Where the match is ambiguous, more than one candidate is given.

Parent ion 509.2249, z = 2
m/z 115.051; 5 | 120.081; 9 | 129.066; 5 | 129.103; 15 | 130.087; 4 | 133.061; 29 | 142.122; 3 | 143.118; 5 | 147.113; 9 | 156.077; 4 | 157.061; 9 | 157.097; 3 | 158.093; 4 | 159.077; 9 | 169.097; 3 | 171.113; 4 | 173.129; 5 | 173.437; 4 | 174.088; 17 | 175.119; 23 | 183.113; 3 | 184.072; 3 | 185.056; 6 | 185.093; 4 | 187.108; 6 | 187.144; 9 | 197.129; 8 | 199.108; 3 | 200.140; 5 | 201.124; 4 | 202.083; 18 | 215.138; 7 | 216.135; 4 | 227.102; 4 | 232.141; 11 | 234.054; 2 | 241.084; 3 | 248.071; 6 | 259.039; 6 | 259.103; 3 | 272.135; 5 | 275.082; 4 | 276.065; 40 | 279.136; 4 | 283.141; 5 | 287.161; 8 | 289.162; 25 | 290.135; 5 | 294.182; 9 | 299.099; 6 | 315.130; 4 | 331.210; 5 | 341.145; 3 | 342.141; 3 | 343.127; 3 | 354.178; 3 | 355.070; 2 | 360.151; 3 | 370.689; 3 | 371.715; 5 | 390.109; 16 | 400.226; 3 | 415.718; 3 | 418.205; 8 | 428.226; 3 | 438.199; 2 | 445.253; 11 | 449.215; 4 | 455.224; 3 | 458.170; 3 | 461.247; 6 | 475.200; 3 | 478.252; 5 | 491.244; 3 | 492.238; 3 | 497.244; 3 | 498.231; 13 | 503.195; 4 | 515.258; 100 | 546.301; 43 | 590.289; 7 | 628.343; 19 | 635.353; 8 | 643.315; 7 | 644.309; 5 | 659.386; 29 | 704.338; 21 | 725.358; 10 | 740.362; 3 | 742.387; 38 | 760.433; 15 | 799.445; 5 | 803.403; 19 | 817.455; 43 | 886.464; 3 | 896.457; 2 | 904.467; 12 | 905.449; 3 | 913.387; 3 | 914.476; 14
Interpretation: DC(+57.02)NLPENR
Match confidence: confident
Molecular formula: C39H64N14O16S
Calculated mass: 1016.4345 Da
Error: +0.7 ppm
Share of listed intensity explained: 34%
Bonds covered: 6 of 7
Residues whose order the peaks leave open: D1-C2
Assigned peaks: 175.119 -> y1, 289.162 -> y2, 418.205 -> y3, 515.258 -> y4, 628.343 -> y5, 742.387 -> y6, 276.065 -> b2, 390.109 -> b3, 503.195 -> b4, 158.093 -> y1-NH3, 272.135 -> y2-NH3, 497.244 -> y4-H2O, 498.231 -> y4-NH3, 725.358 -> y6-NH3, 248.071 -> a2, 475.200 -> a4, 341.145 -> PEN internal

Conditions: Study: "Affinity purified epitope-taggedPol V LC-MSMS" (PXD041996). Origin (species): Arabidopsis thaliana. The sample: strain: T87 cell line; material: cultured cells; genotype: stably expressing 3xFLAG-10xHis-NRPE1 and GFP; extract: anti-FLAG affinity purified Pol V complex; medium: JPL3 medium. The proteins underwent trypsin digestion. Which instrument and fragmentation? Q Exactive and HCD.